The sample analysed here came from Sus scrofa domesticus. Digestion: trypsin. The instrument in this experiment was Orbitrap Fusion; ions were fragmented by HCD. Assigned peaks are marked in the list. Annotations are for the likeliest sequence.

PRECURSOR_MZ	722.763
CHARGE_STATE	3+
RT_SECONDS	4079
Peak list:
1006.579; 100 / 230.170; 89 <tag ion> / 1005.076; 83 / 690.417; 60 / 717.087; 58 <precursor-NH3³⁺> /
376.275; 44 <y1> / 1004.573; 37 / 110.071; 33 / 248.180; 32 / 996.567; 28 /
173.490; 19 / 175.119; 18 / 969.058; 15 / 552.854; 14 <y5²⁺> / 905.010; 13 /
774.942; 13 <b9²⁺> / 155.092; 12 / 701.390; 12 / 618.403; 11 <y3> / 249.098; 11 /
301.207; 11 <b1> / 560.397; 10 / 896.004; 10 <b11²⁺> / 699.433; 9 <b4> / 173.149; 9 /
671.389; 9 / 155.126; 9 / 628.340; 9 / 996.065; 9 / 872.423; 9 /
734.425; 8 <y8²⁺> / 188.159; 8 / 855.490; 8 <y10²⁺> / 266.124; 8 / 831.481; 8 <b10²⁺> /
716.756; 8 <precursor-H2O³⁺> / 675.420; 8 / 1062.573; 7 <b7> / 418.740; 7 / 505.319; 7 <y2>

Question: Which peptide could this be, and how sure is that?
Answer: (tmt)-ARIEAYEK(tmt)ELEK(tmt) 0.99